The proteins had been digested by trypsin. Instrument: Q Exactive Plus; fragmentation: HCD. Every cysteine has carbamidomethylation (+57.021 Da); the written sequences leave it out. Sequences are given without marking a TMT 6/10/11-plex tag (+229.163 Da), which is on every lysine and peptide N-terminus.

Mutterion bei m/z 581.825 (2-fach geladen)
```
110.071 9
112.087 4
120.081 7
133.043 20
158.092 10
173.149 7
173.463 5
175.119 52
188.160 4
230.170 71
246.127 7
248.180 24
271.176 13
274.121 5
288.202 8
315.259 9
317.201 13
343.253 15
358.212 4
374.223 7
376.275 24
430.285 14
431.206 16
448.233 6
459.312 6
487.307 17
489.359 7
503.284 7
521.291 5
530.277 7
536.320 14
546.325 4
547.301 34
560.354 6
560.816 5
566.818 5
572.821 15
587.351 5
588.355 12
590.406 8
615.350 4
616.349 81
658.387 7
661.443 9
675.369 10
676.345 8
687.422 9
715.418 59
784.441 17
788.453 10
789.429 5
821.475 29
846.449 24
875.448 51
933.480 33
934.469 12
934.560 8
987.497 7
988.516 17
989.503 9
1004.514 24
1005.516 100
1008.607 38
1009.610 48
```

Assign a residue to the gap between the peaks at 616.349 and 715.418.
The distance between the peaks is 99.069, which fits the residue mass of valine (V), 99.068.

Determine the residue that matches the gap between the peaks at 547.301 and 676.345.
The gap equals 129.044 and corresponds to glutamate (E), which has a residue mass of 129.043.

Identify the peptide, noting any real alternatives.
SGLEVCLR (near certain)

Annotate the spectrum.
112.087: Imm-R-NH3
133.043: Imm-C(cam)
158.092: y1-NH3
175.119: y1
230.170: tag ion
271.176: y2-NH3
288.202: y2
317.201: b1
374.223: b2
431.206: y3-NH3
448.233: y3
459.312: a3
487.307: b3
530.277: y4-NH3
547.301: y4
572.821: precursor-H2O++
588.355: a4
616.349: b4
676.345: y5
687.422: a5
715.418: b5
789.429: y6
846.449: y7
875.448: b6

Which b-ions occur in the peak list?
b1, b2, b3, b4, b5 and b6.

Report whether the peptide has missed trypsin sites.
None present.